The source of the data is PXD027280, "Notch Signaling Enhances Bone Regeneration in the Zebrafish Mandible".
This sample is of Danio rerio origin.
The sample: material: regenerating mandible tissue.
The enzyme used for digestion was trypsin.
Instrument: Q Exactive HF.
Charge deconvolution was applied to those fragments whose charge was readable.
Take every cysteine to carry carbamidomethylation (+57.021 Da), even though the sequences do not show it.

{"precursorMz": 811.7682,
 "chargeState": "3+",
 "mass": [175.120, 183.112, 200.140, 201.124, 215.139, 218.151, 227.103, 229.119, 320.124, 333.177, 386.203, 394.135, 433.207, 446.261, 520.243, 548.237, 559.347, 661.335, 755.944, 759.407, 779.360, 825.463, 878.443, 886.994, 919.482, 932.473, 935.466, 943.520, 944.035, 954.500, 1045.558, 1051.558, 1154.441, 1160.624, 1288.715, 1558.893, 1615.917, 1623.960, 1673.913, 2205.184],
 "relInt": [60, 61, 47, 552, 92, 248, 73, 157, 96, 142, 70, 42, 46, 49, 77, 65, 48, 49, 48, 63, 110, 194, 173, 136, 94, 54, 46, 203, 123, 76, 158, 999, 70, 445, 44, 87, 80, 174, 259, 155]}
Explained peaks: 218.15: y2, 333.18: y3, 446.26: y4, 559.35: y5, 1160.62: y10, 1288.72: y11, 1673.91: y16, 886.99: y17^2, 2205.18: y21, 229.12: b2, 548.24: b5, 200.14: y2-H2O, 1045.56: y9-H2O, 201.12: a2, 520.24: a5, 227.10: internal-PE, 320.12: internal-DGF, 433.21: internal-LDGF
Candidates:
- DLDGFLVGGASLKPEFIDIIN[+0.9840]AK (probable)
PTMs: deamidation on N21; Elemental formula: C112H177N25O35; Explained intensity: 49%; Bond coverage: 10 of 22; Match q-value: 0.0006; Protein's organism: Danio rerio; Neutral mass: 2432.283 Da; Order not fixed by the main ion series: D1-L2, D3-F5, G8-L12, P14-D18, A22-K23